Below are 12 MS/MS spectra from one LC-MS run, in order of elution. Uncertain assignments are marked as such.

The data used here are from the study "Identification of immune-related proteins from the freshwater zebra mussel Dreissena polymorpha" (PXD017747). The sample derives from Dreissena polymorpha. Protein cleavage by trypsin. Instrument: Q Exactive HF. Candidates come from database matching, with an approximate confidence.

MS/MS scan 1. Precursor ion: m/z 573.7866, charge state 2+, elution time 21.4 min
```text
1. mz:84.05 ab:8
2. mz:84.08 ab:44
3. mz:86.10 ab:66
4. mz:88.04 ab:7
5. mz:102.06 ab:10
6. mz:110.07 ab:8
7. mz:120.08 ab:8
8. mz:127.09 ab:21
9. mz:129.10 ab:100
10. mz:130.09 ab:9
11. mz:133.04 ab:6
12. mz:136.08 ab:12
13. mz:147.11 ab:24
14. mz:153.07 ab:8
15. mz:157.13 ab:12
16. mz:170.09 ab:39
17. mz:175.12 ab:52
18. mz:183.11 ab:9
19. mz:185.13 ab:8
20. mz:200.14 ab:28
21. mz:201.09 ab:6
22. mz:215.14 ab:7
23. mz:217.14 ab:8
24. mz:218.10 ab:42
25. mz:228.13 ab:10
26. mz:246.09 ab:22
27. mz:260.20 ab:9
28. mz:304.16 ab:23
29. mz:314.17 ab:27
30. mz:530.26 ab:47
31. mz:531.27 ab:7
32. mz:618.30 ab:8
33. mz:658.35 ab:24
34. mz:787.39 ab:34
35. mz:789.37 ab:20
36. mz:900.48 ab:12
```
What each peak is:
  175.12 y1
  304.16 y2
  530.26 y4
  658.35 y5
  787.39 y6
  900.48 y7
  246.09 b2
  218.10 a2
  84.05 imm(E-H2O)
  84.08 imm(K-NH3)
  86.10 imm(L/I)
  102.06 imm(E)
Assignment: NMLEKPEER as its M+1 isotope
Confidence in the match: high
Elemental formula: C47H80N14O17S
Bond coverage: 6 of 8
Organism: Dreissena polymorpha
Precursor neutral mass: 1145.559 Da (M+1 peak)

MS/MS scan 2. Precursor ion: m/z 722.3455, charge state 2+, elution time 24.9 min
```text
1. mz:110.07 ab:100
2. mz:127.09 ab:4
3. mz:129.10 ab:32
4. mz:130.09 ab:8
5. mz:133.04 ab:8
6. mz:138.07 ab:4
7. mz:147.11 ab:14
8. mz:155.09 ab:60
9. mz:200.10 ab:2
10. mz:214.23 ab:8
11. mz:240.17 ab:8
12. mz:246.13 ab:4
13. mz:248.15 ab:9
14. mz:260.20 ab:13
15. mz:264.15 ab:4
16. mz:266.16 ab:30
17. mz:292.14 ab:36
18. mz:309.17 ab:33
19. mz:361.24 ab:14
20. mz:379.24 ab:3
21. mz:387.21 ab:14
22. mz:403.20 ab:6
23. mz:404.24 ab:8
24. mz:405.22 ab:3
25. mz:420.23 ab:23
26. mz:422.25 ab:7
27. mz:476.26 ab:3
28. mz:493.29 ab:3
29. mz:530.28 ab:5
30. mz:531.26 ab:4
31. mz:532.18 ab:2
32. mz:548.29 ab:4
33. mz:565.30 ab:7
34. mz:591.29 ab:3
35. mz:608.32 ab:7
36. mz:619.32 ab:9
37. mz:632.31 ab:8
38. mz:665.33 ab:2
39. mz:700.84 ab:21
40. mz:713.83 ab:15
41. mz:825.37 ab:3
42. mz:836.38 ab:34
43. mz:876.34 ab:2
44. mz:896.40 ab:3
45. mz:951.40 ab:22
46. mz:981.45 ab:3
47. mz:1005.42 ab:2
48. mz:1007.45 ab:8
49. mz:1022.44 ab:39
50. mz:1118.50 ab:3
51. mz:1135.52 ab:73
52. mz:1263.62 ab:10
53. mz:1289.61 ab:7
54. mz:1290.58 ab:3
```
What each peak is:
  147.11 y1
  260.20 y2
  420.23 y3
  548.29 y4
  619.32 y5
  836.38 y7
  951.40 y8
  1022.44 y9
  1135.52 y10
  309.17 b2
  422.25 b3
  493.29 b4
  608.32 b5
  665.33 b6
  825.37 b7
  896.40 b8
  129.10 y1-H2O
  130.09 y1-NH3
  403.20 y3-NH3
  530.28 y4-H2O
  531.26 y4-NH3
  1005.42 y9-NH3
  1118.50 y10-NH3
  1289.61 y11-NH3
  292.14 b2-NH3
  404.24 b3-H2O
  405.22 b3-NH3
  476.26 b4-NH3
  591.29 b5-NH3
  1007.45 b9-NH3
  713.83 parent-NH3²⁺
  200.10 AQ internal
  110.07 imm(H)
  133.04 imm(C(cam))
Assignment: HK(+43.01)LADGC(+57.02)AQC(+57.02)LK
Confidence in the match: medium
Competing matches: (+43.01)-HKLADGC(+57.02)AQC(+57.02)LK [very low]
Positional isomers that this scan does not fully resolve.
Precursor neutral mass: 1442.676 Da

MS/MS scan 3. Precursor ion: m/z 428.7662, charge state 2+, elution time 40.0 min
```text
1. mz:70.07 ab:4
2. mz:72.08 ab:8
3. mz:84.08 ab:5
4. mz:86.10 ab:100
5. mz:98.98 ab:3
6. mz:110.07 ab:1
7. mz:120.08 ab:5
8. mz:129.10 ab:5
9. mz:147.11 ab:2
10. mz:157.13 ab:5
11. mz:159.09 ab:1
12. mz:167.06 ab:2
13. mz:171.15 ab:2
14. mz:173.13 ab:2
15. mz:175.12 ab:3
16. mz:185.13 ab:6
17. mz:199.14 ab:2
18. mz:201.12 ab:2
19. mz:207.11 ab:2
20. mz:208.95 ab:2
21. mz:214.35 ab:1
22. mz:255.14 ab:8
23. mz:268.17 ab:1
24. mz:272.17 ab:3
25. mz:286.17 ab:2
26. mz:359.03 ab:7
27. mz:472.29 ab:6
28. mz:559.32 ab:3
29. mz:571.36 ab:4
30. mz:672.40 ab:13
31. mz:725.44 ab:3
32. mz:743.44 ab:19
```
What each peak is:
  559.32 y5
  672.40 y6
  743.44 y7
  185.13 b2
  725.44 y7-H2O
  157.13 a2
  70.07 imm(P)
  84.08 imm(K-NH3)
  86.10 imm(L/I)
Assignment: IAIGKK(+43.01)PS
Confidence in the match: very low
Competing matches: IAIGK(+43.01)KPS [very low]
Positional isomers that this scan does not fully resolve.
Precursor neutral mass: 855.518 Da

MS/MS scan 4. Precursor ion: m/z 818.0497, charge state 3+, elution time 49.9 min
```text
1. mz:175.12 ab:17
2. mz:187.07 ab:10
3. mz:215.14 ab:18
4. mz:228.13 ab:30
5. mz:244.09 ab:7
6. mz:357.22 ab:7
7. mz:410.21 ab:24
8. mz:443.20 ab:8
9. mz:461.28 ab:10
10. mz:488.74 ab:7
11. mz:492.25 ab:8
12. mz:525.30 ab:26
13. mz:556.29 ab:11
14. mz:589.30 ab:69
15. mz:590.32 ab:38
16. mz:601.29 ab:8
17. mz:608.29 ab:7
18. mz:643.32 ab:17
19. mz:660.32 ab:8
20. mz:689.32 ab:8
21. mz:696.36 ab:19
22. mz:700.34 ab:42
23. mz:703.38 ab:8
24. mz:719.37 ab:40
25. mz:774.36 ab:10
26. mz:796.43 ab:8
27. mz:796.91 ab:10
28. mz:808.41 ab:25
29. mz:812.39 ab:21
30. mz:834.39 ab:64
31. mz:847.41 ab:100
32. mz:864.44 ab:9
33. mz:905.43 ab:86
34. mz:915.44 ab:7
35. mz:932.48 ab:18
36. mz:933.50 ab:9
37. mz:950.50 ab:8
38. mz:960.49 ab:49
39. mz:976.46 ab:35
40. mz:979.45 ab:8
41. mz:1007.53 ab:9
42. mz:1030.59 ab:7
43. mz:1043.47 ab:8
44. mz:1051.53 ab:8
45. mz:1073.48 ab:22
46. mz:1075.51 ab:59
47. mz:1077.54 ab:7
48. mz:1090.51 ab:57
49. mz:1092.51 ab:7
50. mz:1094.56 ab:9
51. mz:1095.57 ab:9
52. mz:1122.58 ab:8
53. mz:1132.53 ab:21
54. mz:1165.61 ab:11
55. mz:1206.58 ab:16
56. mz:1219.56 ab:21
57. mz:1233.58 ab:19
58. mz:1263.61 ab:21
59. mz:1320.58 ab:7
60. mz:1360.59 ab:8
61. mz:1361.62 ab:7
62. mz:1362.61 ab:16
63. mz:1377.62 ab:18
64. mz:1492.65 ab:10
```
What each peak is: no assignments
Assignment: unidentified
Precursor neutral mass: 2451.127 Da

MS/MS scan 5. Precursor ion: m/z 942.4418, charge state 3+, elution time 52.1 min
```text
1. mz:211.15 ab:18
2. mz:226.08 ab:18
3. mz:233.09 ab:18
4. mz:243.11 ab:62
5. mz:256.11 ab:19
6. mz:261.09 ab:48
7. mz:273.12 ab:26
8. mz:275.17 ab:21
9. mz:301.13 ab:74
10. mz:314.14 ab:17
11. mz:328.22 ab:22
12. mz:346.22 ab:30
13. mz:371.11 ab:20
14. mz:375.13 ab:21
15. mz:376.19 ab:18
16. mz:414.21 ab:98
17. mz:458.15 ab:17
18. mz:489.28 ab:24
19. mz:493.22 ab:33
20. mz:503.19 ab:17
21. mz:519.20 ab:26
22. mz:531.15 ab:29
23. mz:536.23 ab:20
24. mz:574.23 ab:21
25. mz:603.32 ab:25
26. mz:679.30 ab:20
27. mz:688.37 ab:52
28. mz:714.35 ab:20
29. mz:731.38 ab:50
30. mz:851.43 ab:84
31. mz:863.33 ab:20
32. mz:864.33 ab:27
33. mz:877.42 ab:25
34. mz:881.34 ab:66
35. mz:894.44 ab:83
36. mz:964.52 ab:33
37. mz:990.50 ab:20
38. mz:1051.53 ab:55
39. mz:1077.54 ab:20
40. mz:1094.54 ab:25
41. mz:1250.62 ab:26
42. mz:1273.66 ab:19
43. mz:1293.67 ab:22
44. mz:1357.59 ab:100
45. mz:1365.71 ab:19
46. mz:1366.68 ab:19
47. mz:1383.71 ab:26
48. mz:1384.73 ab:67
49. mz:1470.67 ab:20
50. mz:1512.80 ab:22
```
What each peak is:
  346.22 y2
  603.32 y5
  731.38 y6
  894.44 y7
  261.09 b2
  375.13 b3
  503.19 b4
  574.23 b5
  714.35 y6-NH3
  877.42 y7-NH3
  990.50 y8-NH3
  1077.54 y9-NH3
  233.09 a2
  314.14 NQA internal
Assignment: MENQAVDMNKANADAQSLYQAGEK(+43.01)R
Confidence in the match: very low
Precursor neutral mass: 2824.304 Da

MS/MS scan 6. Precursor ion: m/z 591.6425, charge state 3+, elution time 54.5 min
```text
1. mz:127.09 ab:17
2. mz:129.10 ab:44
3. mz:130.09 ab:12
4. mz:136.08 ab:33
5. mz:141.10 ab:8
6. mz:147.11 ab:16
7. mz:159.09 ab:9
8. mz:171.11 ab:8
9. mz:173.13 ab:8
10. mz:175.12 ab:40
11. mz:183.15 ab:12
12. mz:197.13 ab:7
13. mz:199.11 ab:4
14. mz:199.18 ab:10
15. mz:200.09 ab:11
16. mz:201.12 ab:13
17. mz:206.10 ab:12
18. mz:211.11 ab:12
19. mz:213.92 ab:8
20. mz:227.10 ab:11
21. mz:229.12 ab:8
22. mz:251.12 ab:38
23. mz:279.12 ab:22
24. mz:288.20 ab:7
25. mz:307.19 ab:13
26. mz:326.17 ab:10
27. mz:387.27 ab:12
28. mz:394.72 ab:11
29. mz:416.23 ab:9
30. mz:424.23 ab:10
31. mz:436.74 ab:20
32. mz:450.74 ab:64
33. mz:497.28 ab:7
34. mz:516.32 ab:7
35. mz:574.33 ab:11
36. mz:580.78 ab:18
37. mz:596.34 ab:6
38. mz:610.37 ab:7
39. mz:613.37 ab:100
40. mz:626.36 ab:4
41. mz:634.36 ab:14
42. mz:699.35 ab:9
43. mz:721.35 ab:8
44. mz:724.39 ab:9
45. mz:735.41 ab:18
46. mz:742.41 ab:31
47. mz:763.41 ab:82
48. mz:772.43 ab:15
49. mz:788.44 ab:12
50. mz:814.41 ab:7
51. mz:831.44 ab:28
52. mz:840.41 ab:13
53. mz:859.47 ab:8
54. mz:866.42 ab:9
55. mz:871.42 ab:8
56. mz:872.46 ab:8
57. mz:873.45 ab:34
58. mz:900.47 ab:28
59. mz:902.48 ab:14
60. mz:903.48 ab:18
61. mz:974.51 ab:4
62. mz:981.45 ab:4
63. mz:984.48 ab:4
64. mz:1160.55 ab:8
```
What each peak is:
  175.12 y1
  288.20 y2
  387.27 y3
  516.32 y4
  613.37 y5
  307.19 y5²⁺
  742.41 y6
  873.45 y7
  211.11 b2
  424.23 b4
  634.36 b6
  763.41 b7
  900.47 b8
  450.74 b8²⁺
  1160.55 b10
  580.78 b10²⁺
  596.34 y5-NH3
  724.39 y6-H2O
  735.41 a7
  199.11 EP-CO internal
  201.12 EV-CO internal
  227.10 EP internal
  229.12 EV internal
  326.17 PEV internal
Assignment: IN(-17.03)GRPIEHMEPEVLR
Confidence in the match: medium
Precursor neutral mass: 1771.906 Da

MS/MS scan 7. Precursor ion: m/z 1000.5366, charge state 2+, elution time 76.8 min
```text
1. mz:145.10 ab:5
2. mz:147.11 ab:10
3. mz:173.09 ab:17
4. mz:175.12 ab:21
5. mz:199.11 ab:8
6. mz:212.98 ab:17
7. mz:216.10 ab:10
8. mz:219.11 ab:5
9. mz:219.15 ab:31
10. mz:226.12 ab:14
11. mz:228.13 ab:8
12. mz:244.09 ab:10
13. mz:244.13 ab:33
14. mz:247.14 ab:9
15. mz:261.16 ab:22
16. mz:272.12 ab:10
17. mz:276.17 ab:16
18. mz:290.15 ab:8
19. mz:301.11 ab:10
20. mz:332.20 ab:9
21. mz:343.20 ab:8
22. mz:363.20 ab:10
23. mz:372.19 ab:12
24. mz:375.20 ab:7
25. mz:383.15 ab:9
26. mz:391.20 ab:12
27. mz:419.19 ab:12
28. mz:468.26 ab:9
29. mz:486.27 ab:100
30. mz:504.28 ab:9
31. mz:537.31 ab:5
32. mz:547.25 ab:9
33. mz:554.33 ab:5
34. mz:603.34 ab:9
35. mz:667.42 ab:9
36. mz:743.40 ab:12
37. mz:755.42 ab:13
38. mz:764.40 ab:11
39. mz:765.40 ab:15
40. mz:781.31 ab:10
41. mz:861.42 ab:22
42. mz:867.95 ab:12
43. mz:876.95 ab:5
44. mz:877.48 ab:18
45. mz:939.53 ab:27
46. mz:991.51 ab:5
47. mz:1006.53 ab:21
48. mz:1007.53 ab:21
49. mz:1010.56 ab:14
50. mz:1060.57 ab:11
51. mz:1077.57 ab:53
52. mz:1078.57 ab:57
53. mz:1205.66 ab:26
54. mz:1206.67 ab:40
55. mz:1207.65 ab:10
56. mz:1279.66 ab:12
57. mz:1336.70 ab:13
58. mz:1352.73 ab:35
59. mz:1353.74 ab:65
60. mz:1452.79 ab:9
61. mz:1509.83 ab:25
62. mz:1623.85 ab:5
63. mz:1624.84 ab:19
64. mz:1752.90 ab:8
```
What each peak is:
  175.12 y1
  276.17 y2
  764.40 y6
  877.48 y7
  1006.53 y8
  1077.57 y9
  1205.66 y10
  603.34 y10²⁺
  1352.73 y11
  1623.85 y14
  247.14 b2
  375.20 b3
  547.25 b5
  867.95 y15-NH3²⁺
  219.15 a2
  272.12 DGV internal
  301.11 QDG internal
  419.19 DGVF internal
  765.40 y6 iso1
  1007.53 y8 iso1
  1078.57 y9 iso1
  1206.67 y10 iso1
  1353.74 y11 iso1
  1624.84 y14 iso1
Assignment: FVQDGVFKAELNNFLTR as its M+2 isotope
Confidence in the match: fairly high
Elemental formula: C92H140N24O26
Bond coverage: 11 of 16
Organism: Dreissena polymorpha
Precursor neutral mass: 1999.059 Da (M+2 peak)

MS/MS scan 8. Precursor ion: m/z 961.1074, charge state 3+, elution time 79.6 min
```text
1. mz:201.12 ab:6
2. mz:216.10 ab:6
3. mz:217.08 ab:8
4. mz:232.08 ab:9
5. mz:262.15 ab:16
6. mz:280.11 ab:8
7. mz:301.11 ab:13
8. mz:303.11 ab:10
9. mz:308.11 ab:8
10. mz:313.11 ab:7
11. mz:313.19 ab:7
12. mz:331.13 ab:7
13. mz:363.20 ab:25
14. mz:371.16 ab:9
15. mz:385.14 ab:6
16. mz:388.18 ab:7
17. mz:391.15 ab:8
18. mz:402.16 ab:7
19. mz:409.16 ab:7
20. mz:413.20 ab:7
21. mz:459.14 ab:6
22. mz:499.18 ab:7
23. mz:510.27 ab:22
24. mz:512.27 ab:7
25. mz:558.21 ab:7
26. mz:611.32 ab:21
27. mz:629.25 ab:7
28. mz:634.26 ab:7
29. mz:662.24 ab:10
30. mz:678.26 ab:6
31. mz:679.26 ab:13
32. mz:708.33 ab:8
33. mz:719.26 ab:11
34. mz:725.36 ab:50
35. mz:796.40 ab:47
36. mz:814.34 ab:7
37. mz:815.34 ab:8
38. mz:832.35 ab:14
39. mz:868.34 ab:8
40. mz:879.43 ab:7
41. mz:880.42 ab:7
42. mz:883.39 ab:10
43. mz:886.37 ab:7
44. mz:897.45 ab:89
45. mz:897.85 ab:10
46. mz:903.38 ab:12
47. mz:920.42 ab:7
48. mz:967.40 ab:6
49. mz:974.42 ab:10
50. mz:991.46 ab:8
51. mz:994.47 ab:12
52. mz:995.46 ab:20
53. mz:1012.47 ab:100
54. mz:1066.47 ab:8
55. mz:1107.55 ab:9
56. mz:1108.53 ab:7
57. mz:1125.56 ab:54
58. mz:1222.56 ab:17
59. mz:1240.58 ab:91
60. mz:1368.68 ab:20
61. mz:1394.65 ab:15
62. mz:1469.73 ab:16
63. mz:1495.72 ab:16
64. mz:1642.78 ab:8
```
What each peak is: no assignments
Assignment: unassigned
Precursor neutral mass: 2880.300 Da

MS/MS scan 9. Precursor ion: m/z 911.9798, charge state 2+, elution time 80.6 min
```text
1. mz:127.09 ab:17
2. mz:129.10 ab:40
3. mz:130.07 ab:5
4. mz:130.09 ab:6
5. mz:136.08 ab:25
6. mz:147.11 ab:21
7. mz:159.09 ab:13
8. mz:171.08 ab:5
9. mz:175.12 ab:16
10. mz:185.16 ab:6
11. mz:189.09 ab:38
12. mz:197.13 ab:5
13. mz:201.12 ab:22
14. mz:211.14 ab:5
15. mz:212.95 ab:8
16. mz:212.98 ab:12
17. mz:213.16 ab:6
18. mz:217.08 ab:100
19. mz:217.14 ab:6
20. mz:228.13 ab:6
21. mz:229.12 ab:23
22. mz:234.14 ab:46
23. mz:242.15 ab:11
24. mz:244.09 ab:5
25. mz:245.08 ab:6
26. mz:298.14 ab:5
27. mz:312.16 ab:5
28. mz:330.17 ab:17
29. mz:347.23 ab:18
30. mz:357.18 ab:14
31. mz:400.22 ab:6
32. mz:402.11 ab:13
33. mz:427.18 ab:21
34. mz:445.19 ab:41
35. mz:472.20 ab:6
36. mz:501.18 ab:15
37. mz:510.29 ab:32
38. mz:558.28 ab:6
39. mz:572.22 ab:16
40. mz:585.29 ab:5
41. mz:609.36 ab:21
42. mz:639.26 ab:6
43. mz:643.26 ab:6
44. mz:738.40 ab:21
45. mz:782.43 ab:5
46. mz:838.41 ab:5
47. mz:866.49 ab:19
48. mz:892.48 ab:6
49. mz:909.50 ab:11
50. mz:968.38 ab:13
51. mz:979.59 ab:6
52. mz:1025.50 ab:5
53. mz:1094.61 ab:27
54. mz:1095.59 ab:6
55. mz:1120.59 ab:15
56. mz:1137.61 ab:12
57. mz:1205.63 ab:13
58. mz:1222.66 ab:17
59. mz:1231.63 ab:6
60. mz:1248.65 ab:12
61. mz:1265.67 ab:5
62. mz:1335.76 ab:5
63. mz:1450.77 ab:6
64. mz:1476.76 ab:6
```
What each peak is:
  147.11 y1
  234.14 y2
  347.23 y3
  510.29 y4
  609.36 y5
  738.40 y6
  909.50 y7
  1137.61 y9
  1265.67 y10
  217.08 b2
  330.17 b3
  445.19 b4
  558.28 b5
  129.10 y1-H2O
  130.09 y1-NH3
  892.48 y7-NH3
  1120.59 y9-NH3
  1248.65 y10-NH3
  1476.76 y12-NH3
  312.16 b3-H2O
  427.18 b4-H2O
  189.09 a2
  201.12 LS internal
  229.12 ID internal
  242.15 LQ internal
  244.09 QD internal
  357.18 DLQ internal
  400.22 DIK(+43.01) internal
  472.20 DLQD internal
  136.08 imm(Y)
Assignment: SEIDLQDIK(+43.01)EVYLSK
Confidence in the match: fairly high
Elemental formula: C80H131N19O29
Bond coverage: 12 of 14
Organism: Dreissena polymorpha
Precursor neutral mass: 1821.945 Da

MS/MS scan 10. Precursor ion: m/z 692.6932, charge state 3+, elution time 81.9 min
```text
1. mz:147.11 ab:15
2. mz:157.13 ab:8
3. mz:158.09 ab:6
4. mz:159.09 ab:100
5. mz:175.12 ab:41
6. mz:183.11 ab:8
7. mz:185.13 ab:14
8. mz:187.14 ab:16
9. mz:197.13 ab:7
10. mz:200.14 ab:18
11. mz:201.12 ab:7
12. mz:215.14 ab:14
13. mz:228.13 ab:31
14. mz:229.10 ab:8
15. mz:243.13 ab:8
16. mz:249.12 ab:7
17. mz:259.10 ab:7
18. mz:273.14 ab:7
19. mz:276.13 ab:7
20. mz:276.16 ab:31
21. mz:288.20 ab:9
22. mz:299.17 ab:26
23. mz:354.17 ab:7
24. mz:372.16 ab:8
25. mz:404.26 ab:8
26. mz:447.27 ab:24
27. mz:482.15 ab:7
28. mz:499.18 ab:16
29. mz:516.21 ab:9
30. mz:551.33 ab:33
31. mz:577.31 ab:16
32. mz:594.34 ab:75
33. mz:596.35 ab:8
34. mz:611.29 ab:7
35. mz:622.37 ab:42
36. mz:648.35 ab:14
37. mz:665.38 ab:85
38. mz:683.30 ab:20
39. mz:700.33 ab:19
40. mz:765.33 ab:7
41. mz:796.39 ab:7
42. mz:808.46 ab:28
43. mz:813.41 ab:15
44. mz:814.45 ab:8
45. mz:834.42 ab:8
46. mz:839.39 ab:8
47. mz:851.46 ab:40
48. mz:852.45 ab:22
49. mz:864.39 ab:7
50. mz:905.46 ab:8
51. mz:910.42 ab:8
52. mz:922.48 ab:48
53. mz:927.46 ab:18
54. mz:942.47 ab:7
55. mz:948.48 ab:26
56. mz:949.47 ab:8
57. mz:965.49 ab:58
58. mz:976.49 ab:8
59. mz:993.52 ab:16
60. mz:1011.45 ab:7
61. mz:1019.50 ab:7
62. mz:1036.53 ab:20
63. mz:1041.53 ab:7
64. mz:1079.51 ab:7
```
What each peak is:
  175.12 y1
  276.16 y2
  447.27 y3
  594.34 y4
  665.38 y5
  851.46 y6
  965.49 y7
  1036.53 y8
  259.10 b3
  516.21 b5
  700.33 b7
  813.41 b8
  927.46 b9
  158.09 y1-NH3
  577.31 y4-NH3
  648.35 y5-NH3
  834.42 y6-NH3
  948.48 y7-NH3
  1019.50 y8-NH3
  499.18 b5-NH3
  611.29 b6-H2O
  683.30 b7-NH3
  796.39 b8-NH3
  910.42 b9-NH3
  942.47 b17-H2O²⁺
  157.13 LA-CO internal
  185.13 LA internal
  200.14 LN-CO internal
  215.14 EL-CO internal
  228.13 LN internal
  243.13 EL internal
  299.17 ALN internal
  159.09 imm(W)
Assignment: SGNQELALNLANWAFK(+43.01)TR
Confidence in the match: fairly high
Elemental formula: C91H142N28O28
Bond coverage: 13 of 17
Organism: Dreissena polymorpha
Precursor neutral mass: 2075.058 Da

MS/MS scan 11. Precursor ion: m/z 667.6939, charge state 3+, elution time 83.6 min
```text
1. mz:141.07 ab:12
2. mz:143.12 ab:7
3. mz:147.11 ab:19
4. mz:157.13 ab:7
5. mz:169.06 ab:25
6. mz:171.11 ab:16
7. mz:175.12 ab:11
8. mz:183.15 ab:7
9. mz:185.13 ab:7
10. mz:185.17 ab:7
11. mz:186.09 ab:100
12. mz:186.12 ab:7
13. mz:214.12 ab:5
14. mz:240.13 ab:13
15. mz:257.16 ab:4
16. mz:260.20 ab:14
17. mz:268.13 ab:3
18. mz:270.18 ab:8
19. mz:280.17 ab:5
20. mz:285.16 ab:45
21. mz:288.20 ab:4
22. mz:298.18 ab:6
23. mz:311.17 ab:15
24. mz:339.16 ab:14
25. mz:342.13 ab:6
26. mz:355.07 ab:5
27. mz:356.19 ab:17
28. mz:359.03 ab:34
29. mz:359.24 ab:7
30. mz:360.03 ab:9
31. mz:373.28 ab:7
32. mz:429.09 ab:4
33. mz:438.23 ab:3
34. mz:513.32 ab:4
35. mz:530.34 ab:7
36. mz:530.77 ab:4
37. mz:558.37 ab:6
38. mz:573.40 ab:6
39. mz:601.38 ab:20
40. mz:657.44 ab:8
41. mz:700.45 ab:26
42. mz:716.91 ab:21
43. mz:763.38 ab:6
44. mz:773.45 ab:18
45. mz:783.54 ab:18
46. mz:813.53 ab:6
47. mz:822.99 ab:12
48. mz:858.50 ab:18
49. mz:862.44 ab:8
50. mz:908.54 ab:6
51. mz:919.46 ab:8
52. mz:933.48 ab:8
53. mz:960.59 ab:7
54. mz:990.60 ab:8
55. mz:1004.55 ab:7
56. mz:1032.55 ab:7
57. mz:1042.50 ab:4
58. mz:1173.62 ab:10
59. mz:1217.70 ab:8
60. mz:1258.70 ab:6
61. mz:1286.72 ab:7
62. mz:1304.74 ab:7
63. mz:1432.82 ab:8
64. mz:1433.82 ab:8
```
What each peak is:
  175.12 y1
  288.20 y2
  359.24 y3
  530.34 y4
  601.38 y5
  700.45 y6
  813.53 y7
  960.59 y8
  185.13 b2
  513.32 y4-NH3
  257.16 y4-NH3²⁺
  157.13 a2
Assignment: LALDSPEDAEFIVAK(+43.01)AIR
Confidence in the match: low
Precursor neutral mass: 2000.060 Da

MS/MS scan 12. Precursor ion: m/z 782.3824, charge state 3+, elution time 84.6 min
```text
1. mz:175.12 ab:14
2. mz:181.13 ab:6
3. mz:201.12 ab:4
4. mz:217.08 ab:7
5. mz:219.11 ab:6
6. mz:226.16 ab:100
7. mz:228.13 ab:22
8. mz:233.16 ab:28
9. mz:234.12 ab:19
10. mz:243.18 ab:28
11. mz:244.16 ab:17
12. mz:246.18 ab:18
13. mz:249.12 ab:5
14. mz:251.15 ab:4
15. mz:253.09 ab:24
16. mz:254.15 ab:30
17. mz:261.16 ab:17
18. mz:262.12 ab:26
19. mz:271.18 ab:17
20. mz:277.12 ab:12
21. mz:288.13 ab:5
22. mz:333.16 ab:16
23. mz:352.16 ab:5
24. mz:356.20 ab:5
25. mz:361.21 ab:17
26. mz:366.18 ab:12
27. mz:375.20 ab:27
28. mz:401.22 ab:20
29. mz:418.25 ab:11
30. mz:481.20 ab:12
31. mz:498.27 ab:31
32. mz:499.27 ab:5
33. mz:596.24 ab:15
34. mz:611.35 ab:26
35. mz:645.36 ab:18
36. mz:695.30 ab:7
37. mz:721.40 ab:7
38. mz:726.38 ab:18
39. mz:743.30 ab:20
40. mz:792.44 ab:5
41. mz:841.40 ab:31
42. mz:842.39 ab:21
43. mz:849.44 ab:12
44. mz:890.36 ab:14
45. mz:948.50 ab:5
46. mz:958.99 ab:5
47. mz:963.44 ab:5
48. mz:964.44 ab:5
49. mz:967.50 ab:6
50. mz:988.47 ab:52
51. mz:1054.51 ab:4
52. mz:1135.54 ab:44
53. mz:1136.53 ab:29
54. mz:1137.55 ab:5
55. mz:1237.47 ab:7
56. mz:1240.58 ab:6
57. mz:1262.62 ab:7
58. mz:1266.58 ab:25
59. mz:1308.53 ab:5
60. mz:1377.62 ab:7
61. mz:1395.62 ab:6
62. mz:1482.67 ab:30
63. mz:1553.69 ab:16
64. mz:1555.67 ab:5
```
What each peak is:
  246.18 y2
  361.21 y3
  498.27 y4
  611.35 y5
  726.38 y6
  841.40 y7
  988.47 y8
  1135.54 y9
  1266.58 y10
  1395.62 y11
  1482.67 y12
  1553.69 y13
  964.44 y16²⁺
  271.18 b2
  418.25 b3
  645.36 b5
  792.44 b6
  1377.62 y11-H2O
  254.15 b2-NH3
  401.22 b3-NH3
  243.18 a2
  217.08 SE internal
  219.11 FA internal
  228.13 LN internal
  233.16 FL-CO internal
  234.12 NF-CO internal
  251.15 LH internal
  253.09 HD internal
  261.16 FL internal
  262.12 NF internal
  333.16 NFA internal
  352.16 HDV internal
  366.18 DLH internal
  375.20 FLN internal
  481.20 DDLH internal
Assignment: K(+43.01)VFLNFASEMFFDDLHDVK
Confidence in the match: low
Competing matches: (+43.01)-KVFLNFASEMFFDDLHDVK [very low]
Positional isomers that this scan does not fully resolve.
Organism: Dreissena polymorpha
Precursor neutral mass: 2344.125 Da